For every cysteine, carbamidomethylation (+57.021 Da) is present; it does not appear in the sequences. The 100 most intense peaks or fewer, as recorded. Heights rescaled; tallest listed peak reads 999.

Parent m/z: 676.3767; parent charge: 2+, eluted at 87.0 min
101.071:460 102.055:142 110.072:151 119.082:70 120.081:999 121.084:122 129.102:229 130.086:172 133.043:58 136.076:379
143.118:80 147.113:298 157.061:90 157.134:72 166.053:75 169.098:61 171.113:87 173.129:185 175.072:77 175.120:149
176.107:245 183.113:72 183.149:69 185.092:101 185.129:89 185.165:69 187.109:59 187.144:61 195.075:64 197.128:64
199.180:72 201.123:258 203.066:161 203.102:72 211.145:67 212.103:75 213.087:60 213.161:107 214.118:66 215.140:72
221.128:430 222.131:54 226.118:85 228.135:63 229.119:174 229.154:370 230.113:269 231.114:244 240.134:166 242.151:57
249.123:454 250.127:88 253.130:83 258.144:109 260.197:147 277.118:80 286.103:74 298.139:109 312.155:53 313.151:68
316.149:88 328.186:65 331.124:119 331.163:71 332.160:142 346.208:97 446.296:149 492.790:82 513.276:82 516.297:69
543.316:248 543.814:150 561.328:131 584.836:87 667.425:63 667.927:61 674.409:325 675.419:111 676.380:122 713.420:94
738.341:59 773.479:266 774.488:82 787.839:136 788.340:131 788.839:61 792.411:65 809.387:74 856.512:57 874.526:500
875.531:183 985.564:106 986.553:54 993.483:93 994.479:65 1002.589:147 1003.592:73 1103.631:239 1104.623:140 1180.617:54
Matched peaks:
- 147.113: y1 +K
- 260.197: y2 +L
- 446.296: y4 +SV
- 561.328: y5 +D
- 674.409: y6 +L
- 773.479: y7 +V
- 874.526: y8 +T
- 1002.589: y9 +Q
- 1103.631: y10 +T
- 249.123: b2 +FT
- 993.483: b9
- 129.102: y1-H2O
- 130.086: y1-NH3
- 543.316: y5-H2O
- 856.512: y8-H2O
- 985.564: y9-NH3
- 492.790: y9-H2O^2
- 231.114: b2-H2O
- 332.160: b3-H2O
- 221.128: a2
- 676.380: prec^2
- 298.139: internal LDS-H2O
- 313.151: internal TTQ-H2O
- 316.149: internal LDS
- 328.186: internal VLD
- 331.163: internal TTQ
- 101.071: imm Q
- 120.081: imm F
- 121.084: imm F+i
- 222.131: a2+i
- 250.127: b2+i
- 675.419: y6+i
- 774.488: y7+i
- 875.531: y8+i
- 994.479: b9+i
- 1003.592: y9+i
Likeliest peptide: FTTQTVLDSVLK
Assignment confidence: near certain, 99%
Modified residues: none
Molecular formula: C61H102N14O20
Monoisotopic mass: 1350.7395 Da
Error: -0.5 ppm
Source protein: PX domain-containing protein (GL50803_0016596, A8B341)
Species: Giardia intestinalis
Residues whose order the peaks leave open: F1-T2

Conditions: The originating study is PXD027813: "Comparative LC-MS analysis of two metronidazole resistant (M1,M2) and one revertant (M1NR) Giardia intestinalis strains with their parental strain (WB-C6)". Sample organism: Giardia lamblia ATCC 50803. Sample details: material: trophozoite cells; medium: TYI-S-33; strain: WB-C6; genotype: parental, metronidazole sensitive. Protease used: trypsin. Fragment spectra were generated by HCD and measured on Q Exactive Plus.